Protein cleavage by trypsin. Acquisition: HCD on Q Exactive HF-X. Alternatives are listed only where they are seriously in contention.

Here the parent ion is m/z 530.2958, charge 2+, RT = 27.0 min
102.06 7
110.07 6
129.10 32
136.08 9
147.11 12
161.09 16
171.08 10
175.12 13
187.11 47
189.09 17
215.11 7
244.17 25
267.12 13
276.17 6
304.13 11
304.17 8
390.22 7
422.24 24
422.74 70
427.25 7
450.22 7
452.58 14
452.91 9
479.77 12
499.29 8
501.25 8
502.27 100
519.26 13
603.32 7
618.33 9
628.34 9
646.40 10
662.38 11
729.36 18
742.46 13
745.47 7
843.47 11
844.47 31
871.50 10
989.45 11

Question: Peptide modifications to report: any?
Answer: No, none to report.

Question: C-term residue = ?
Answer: K (lysine).

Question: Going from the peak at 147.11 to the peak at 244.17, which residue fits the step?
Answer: A gap of 97.06 fits proline (P), residue mass 97.05.

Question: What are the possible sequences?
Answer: TSEGDVKVPK
Estimated probability: 99%

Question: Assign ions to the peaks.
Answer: 102.06 (E immonium), 129.10 (y1-H2O), 147.11 (y1), 161.09 (a2), 171.08 (b2-H2O), 189.09 (b2), 244.17 (y2), 427.25 (y8-H2O++), 479.77 (y9++), 742.46 (y7), 871.50 (y8)

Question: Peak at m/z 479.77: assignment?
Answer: Identity of m/z 479.77: y9++ - the last 9 residues (SEGDVKVPK), charge 2+.

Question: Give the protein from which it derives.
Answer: Fe/B12 periplasmic-binding domain-containing protein (CNY62_04545, A0A1D2LUY3, Brochothrix thermosphacta), residues 43 to 52 (shared; other genes: 1).

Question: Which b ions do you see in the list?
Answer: b2.

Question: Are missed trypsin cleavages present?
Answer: Yes; the enzyme missed 1, after K7.